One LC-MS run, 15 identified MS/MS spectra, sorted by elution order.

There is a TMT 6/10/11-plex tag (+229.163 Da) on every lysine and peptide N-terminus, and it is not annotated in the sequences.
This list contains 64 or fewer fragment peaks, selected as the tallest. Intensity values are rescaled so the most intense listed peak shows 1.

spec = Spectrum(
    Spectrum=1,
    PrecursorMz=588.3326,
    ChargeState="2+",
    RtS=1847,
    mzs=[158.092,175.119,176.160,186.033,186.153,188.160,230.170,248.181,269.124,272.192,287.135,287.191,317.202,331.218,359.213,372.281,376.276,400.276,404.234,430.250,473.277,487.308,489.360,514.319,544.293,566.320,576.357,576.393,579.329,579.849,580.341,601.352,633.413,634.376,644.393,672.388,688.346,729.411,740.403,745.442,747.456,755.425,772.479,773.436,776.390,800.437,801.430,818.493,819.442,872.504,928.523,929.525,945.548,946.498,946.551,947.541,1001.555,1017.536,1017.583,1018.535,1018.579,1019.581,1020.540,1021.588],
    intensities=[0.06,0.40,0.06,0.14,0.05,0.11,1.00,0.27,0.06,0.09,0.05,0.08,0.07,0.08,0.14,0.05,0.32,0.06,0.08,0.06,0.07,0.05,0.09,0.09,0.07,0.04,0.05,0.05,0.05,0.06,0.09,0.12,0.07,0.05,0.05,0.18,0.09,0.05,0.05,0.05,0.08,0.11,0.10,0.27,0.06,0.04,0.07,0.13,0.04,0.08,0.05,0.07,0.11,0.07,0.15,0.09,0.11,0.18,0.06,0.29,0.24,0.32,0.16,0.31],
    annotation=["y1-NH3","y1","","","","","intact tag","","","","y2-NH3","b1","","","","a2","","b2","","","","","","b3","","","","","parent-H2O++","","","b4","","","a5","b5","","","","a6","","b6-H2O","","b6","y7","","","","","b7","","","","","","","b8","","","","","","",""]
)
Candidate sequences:
1. GLNSATVER - near certain, 99%
Molecular formula: C46[13C]4H87N14[15N]O17

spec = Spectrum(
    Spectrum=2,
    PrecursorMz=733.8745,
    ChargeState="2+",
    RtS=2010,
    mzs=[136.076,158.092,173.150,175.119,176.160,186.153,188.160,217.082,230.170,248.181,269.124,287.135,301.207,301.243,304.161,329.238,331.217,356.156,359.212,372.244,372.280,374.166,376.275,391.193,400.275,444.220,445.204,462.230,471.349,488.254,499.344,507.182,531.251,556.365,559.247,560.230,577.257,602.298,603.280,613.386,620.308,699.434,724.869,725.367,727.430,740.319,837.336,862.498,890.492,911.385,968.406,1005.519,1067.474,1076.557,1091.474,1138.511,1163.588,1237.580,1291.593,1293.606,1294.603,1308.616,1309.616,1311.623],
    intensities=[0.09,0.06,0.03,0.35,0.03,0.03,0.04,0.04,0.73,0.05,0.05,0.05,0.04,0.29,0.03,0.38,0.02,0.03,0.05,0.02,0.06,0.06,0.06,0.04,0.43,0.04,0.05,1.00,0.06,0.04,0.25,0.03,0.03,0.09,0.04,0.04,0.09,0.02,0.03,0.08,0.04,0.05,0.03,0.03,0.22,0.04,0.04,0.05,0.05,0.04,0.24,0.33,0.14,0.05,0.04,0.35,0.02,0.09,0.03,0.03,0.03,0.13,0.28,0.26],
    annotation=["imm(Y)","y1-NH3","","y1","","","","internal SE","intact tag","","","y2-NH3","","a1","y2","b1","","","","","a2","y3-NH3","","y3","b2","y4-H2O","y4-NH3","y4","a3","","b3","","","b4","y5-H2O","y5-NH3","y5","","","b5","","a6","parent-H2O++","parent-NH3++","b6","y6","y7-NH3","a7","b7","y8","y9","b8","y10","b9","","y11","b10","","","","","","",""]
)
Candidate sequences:
1. VAVGGNYDASER - near certain, 99%
Molecular formula: C59[13C]4H100N17[15N]O22

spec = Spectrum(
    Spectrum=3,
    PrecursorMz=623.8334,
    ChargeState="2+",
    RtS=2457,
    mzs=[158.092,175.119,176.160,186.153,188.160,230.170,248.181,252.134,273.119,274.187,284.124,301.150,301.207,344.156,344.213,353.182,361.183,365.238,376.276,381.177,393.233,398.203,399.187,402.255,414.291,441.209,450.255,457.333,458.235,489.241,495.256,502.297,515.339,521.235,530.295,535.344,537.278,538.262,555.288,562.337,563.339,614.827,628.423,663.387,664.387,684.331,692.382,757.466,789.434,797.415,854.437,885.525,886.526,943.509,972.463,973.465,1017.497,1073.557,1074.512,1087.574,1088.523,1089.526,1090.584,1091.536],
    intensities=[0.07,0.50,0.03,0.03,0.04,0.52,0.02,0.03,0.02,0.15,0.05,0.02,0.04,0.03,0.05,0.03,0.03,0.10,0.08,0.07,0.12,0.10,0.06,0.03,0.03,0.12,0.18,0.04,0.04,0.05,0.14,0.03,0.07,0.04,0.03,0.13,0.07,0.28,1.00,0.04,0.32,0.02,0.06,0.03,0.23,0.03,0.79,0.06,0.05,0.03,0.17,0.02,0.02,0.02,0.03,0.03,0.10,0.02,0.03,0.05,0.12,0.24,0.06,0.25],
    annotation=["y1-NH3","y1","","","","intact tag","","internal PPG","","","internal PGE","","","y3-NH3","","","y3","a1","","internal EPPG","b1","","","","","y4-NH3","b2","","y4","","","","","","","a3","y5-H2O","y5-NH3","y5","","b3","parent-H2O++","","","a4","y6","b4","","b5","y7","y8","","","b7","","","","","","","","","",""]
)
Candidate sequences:
1. YGLEPPGER - near certain, 99%
Molecular formula: C53[13C]4H88N13[15N]O17

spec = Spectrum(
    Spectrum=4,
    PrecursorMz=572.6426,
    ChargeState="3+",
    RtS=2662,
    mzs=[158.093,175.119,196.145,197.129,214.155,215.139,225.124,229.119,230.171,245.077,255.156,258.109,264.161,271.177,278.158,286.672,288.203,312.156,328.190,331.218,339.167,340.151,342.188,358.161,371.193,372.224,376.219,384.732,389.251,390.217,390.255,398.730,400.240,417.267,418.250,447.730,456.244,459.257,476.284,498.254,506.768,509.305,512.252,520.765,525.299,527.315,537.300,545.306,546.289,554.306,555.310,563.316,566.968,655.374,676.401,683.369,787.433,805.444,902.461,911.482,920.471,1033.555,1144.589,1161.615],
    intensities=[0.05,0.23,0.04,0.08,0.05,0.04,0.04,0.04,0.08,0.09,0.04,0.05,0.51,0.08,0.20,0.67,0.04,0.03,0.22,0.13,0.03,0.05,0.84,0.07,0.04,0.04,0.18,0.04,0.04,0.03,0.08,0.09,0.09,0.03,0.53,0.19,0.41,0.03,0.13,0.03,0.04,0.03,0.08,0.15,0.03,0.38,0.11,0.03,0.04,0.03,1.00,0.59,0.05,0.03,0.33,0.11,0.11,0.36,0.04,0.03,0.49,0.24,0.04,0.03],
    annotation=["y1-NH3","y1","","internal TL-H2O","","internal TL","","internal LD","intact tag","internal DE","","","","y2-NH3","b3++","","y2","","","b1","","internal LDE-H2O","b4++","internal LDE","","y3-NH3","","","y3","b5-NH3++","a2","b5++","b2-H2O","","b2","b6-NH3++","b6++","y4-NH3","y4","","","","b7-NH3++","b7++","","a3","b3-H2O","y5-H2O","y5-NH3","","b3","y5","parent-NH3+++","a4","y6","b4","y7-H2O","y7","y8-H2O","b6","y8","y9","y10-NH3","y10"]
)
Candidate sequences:
1. TSHQLDEISSTLR - near certain, 99%
Molecular formula: C69[13C]4H123N20[15N]O26

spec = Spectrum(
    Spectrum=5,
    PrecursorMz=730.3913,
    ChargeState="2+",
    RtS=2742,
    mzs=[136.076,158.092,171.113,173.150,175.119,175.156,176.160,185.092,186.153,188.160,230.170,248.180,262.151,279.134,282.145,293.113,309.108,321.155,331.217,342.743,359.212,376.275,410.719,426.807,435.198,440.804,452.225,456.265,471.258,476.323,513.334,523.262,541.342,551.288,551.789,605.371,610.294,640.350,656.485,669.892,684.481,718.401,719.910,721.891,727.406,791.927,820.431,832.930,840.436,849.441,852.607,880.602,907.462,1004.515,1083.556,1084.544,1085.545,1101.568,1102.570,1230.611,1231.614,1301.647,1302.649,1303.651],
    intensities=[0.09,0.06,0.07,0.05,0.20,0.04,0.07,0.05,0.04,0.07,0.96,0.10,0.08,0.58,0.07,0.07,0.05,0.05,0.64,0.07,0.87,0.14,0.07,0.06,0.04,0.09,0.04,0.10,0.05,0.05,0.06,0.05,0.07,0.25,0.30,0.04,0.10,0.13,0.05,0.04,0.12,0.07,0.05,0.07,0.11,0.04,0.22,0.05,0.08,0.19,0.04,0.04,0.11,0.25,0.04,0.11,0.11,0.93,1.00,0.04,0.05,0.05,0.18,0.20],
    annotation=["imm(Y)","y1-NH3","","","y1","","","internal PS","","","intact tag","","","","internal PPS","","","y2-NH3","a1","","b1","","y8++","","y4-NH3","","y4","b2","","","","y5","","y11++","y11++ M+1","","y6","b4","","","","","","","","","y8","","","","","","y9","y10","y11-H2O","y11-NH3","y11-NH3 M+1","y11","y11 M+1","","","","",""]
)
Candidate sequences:
1. EPPSPLSAGGYR - near certain, 99%
Molecular formula: C62[13C]4H103N16[15N]O20

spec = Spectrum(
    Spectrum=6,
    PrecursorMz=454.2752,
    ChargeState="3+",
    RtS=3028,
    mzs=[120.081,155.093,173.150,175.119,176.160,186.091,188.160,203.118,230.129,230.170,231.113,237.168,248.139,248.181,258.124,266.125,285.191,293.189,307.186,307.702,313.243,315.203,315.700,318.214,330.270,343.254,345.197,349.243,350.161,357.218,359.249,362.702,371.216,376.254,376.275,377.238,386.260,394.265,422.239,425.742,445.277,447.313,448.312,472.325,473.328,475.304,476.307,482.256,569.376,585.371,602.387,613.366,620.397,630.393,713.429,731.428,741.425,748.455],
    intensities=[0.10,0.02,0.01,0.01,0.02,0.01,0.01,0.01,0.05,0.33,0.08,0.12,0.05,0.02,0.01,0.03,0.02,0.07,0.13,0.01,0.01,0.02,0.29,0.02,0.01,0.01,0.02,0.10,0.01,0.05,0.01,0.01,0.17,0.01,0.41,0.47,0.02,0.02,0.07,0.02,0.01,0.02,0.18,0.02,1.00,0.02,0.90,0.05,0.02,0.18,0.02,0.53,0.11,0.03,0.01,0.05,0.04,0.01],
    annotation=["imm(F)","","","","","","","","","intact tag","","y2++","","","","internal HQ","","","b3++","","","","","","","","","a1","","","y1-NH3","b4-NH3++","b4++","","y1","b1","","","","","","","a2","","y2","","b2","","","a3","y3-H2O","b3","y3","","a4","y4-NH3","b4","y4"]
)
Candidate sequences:
1. FVHQFPK - near certain, 99%
Molecular formula: C61[13C]8H103N13[15N]2O13

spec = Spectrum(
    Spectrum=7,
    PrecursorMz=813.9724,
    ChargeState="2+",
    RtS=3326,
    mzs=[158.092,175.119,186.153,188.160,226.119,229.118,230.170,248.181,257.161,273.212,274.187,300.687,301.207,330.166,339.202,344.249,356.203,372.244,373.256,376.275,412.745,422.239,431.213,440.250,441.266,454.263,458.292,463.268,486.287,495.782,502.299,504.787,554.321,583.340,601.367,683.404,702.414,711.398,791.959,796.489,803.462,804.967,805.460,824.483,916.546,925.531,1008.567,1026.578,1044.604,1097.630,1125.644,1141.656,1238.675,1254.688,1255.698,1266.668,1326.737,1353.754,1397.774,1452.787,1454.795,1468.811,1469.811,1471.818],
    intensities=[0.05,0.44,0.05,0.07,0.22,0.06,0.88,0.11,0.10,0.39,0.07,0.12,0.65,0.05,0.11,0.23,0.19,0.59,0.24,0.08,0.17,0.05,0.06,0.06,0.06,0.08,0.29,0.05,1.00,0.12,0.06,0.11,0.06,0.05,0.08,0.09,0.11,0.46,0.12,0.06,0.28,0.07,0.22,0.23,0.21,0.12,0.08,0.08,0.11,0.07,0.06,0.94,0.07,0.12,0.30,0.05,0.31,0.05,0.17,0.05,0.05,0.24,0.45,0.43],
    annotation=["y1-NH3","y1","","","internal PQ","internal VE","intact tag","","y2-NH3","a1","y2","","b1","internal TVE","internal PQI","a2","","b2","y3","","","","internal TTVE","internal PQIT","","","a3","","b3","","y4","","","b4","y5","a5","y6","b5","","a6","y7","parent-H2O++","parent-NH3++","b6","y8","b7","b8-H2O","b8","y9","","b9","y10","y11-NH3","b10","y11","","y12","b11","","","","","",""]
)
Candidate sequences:
1. AANPQITTVEVVR - near certain, 99%
Molecular formula: C68[13C]4H124N19[15N]O22

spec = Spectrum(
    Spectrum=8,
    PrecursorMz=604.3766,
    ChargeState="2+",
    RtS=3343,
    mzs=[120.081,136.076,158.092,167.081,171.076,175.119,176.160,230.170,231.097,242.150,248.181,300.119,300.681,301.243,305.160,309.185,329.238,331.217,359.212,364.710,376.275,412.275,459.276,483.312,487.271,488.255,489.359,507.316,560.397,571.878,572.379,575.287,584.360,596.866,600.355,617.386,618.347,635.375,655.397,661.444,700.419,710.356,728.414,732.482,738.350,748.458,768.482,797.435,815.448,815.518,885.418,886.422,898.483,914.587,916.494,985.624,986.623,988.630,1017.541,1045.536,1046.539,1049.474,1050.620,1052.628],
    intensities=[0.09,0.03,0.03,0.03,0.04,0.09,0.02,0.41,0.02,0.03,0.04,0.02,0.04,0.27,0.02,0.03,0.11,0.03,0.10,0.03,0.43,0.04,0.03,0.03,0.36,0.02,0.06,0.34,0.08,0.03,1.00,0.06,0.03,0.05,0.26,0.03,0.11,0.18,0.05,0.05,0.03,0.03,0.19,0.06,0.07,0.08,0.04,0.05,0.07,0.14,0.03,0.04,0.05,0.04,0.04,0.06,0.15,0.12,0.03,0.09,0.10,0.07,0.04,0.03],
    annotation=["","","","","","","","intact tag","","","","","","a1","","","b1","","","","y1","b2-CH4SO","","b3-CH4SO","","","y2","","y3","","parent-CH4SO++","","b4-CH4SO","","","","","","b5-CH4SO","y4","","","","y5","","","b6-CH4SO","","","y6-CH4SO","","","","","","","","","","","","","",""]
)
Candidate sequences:
1. VM(ox)ATALK - near certain, 99%
Molecular formula: C48[13C]8H100N10[15N]2O14S

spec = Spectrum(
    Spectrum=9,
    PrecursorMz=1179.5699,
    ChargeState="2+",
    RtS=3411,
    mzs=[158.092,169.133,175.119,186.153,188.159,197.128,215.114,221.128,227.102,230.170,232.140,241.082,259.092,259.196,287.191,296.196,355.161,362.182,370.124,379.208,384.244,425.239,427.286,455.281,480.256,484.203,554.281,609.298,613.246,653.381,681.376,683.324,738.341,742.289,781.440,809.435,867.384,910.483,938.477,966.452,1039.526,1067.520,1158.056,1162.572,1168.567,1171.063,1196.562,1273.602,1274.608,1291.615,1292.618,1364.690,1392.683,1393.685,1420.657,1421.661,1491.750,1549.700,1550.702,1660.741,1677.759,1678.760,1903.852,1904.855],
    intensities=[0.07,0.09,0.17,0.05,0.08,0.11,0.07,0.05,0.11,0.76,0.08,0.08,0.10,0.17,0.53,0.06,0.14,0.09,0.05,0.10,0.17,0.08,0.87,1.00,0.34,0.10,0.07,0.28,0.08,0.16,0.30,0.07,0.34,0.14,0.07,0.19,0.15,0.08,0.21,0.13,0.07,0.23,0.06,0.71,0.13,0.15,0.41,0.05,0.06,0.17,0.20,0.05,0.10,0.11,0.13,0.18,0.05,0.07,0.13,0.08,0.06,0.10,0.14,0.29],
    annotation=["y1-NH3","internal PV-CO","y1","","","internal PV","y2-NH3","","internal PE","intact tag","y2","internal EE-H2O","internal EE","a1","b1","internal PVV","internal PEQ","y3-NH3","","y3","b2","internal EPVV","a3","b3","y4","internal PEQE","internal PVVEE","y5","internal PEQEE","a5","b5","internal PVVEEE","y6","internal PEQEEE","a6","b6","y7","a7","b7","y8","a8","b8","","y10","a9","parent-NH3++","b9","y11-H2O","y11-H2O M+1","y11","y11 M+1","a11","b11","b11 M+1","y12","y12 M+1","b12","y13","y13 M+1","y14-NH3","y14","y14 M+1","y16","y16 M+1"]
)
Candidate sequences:
1. GPAPEQEEEPVVEEETFGR - near certain, 99%
Molecular formula: C99[13C]4H157N24[15N]O38

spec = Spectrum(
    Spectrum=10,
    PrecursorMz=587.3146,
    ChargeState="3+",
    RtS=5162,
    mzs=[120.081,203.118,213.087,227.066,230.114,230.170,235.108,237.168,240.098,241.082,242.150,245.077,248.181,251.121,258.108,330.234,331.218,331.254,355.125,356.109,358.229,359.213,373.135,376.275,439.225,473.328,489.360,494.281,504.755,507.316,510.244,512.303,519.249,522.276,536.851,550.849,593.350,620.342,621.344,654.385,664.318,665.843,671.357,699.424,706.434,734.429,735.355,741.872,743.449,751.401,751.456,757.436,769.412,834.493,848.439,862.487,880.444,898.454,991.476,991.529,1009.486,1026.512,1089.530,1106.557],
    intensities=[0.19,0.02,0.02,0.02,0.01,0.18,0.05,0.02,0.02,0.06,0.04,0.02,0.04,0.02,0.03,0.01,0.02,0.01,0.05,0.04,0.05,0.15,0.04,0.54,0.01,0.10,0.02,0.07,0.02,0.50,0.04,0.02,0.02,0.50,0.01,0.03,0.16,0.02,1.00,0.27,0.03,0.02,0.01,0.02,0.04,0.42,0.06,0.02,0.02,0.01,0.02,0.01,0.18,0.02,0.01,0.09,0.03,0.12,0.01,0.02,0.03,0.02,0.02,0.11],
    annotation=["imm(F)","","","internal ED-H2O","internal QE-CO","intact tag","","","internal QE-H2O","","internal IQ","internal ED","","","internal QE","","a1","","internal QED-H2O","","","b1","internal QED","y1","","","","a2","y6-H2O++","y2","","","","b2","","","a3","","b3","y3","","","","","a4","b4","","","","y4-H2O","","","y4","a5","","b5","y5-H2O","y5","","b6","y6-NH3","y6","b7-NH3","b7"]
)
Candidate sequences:
1. EYVIQEDFMK - near certain, 99%
Molecular formula: C75[13C]8H128N14[15N]2O23S

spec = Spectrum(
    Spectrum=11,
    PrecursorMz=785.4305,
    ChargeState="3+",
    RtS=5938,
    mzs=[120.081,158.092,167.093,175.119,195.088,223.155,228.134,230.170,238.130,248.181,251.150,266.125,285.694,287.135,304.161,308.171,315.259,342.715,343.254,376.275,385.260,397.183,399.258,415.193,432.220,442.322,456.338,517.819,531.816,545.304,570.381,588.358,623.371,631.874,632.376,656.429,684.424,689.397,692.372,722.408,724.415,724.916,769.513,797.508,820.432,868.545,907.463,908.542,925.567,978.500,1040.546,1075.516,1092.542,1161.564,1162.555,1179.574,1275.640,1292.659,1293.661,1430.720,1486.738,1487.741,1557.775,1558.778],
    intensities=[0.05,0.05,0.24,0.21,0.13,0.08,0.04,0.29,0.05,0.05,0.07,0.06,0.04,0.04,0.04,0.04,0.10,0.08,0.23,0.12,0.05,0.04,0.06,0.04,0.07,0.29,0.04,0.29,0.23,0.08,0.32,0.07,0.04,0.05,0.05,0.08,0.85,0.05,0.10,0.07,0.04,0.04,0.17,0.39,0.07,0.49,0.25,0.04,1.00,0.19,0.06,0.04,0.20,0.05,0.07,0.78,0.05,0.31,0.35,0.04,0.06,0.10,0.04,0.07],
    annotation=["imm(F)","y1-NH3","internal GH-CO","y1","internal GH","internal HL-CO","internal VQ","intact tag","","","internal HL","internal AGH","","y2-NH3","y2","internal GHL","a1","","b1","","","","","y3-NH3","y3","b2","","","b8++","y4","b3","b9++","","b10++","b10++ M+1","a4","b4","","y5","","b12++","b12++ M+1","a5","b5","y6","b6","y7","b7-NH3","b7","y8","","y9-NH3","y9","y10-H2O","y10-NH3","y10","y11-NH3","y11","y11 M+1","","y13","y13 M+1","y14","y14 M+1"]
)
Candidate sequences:
1. LVQNIAGHLSNASQFLQER - near certain, 99%
Molecular formula: C100[13C]4H169N30[15N]O31

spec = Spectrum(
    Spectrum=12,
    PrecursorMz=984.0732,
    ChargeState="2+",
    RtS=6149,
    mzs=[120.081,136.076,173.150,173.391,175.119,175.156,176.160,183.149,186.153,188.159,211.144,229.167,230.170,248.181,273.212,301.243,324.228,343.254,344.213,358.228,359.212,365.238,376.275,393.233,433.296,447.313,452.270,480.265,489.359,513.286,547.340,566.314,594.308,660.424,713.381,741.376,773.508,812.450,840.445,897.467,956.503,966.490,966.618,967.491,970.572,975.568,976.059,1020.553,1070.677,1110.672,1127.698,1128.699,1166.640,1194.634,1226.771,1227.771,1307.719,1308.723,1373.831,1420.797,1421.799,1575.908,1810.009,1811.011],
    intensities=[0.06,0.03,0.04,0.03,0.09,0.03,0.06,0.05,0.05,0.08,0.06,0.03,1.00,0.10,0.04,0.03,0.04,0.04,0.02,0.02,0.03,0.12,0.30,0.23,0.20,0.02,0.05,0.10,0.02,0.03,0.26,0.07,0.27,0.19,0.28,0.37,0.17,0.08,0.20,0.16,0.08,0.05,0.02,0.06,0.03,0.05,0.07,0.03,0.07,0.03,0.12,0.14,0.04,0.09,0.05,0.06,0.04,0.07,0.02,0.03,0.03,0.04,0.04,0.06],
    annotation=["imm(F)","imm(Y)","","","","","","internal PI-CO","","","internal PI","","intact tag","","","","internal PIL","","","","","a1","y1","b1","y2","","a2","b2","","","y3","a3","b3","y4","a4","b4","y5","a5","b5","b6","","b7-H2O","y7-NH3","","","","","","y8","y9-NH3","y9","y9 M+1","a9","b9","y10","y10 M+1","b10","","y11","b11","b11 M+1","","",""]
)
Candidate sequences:
1. YSNFVGSPILLNGK - near certain, 99%
Molecular formula: C86[13C]8H149N19[15N]2O24

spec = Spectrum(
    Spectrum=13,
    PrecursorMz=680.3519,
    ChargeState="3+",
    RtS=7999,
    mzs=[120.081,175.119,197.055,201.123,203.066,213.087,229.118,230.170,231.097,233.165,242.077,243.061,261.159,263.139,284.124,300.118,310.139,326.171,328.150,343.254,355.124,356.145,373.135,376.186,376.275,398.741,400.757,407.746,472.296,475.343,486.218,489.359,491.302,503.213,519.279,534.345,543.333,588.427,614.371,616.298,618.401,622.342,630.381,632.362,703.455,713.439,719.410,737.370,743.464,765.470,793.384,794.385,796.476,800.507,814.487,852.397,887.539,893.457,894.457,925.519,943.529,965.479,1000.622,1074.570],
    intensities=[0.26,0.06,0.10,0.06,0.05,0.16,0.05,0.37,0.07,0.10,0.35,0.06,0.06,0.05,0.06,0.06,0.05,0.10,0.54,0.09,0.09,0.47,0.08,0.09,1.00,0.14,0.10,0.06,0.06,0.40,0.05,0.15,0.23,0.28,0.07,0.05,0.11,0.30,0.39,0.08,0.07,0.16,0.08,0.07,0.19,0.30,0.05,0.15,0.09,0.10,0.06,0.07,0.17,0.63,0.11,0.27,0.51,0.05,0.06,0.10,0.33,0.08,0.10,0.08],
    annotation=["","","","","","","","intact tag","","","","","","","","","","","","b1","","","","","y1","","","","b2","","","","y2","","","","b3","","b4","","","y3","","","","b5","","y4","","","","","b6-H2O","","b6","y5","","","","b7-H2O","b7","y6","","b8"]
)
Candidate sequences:
1. IEAAVTEMIDDMDK - near certain, 99%
Molecular formula: C81[13C]8H149N17[15N]2O30S2

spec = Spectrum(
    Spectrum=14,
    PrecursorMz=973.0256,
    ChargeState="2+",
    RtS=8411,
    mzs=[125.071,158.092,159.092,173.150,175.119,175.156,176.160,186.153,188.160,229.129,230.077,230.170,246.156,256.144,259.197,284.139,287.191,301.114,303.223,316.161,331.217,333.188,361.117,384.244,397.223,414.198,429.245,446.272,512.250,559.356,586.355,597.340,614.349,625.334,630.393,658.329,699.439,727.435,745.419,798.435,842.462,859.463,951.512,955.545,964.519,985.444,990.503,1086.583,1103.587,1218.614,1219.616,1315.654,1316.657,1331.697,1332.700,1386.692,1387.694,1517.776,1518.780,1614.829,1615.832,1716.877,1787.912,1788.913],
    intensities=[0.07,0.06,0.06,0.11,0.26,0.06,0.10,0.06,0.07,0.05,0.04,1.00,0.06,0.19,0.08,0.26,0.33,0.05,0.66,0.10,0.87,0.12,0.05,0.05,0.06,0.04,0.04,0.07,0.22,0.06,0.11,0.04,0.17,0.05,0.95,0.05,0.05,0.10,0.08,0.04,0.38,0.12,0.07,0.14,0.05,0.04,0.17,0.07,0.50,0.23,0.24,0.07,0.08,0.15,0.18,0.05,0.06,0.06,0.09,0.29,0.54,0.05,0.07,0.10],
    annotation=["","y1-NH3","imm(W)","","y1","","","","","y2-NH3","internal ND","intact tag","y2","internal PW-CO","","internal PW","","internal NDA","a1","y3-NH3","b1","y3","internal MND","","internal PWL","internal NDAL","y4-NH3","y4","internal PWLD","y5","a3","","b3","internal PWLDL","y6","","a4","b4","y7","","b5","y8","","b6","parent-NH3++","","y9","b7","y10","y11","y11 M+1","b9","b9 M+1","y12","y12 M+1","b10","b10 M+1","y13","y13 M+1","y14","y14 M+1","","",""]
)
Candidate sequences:
1. TPWLDLMNDALISAR - near certain, 99%
Molecular formula: C84[13C]4H142N21[15N]O25S

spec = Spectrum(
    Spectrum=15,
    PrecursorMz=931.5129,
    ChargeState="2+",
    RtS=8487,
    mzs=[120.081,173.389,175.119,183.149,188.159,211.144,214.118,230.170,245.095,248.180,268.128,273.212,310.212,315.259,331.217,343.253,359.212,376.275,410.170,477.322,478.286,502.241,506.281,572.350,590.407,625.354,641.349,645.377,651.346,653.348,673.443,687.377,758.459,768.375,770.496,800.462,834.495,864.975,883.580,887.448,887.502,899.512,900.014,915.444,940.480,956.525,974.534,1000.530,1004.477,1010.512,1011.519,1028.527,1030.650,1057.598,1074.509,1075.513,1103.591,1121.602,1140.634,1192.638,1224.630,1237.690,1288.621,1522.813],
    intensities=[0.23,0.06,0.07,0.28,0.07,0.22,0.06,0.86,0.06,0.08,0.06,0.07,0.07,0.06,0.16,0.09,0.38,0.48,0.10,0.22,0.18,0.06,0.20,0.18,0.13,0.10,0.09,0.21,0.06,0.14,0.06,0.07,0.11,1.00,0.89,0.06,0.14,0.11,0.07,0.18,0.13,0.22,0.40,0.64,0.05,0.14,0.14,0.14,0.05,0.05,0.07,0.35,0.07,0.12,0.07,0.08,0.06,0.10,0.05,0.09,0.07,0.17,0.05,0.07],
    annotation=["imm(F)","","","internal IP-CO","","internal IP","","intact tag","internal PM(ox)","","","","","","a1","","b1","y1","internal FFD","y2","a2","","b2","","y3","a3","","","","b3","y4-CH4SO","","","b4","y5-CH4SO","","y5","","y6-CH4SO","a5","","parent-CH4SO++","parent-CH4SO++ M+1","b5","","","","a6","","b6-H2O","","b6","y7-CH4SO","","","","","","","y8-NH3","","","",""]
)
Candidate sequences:
1. EFFDFIPM(ox)LTK - near certain, 99%
Molecular formula: C84[13C]8H138N14[15N]2O22S

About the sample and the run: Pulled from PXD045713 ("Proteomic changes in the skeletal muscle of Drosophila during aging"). Species of origin: Drosophila melanogaster. Proteins were subjected to digestion with trypsin. Precursors were fragmented using HCD; instrument: Orbitrap Fusion.